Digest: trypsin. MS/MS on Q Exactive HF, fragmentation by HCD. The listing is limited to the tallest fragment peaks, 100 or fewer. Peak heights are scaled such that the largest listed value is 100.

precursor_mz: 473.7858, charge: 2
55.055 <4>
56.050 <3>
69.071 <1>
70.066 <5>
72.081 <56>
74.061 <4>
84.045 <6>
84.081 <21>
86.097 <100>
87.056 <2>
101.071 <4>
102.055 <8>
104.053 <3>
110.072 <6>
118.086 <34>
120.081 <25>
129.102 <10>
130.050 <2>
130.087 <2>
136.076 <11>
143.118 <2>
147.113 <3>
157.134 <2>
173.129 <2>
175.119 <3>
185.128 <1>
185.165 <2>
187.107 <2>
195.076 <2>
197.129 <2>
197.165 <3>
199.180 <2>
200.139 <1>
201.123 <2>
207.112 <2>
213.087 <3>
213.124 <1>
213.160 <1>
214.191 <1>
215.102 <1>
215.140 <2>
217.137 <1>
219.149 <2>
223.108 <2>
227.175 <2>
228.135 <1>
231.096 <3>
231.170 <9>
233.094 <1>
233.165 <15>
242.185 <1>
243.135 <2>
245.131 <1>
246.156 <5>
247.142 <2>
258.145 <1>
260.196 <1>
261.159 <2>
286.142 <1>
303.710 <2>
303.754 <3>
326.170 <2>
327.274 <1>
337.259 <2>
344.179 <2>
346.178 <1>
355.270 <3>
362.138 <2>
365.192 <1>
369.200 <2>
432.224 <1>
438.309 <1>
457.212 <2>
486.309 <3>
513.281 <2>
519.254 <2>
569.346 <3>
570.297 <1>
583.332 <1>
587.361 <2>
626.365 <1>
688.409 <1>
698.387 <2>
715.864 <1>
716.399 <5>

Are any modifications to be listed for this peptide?
No, there is none to report.

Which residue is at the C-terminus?
Valine (V)

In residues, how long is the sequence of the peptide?
8 residues in total.

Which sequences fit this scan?
#1 KLLMTELV (prob. 0.98)

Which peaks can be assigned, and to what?
y1 +V: 118.086
y2 +L: 231.170
b2 +KL: 242.185
b3 +L: 355.270
b4 +M: 486.309
b5 +T: 587.361
b6 +E: 716.399
y2-H2O: 213.160
b3-H2O: 337.259
b5-H2O: 569.346
b6-H2O: 698.387
a2: 214.191
a3: 327.274
a6: 688.409
LL-CO internal: 199.180
TE-H2O internal: 213.087
EL-CO internal: 215.140
LM-CO internal: 217.137
LL internal: 227.175
TE internal: 231.096
MT internal: 233.094
EL internal: 243.135
LM internal: 245.131
TEL-H2O internal: 326.170
TEL internal: 344.179
LMT internal: 346.178
MTE internal: 362.138
Imm-V: 72.081
Imm-T: 74.061
Imm-E-H2O: 84.045
Imm-K-NH3: 84.081
Imm-L/I: 86.097
Imm-E: 102.055
Imm-M: 104.053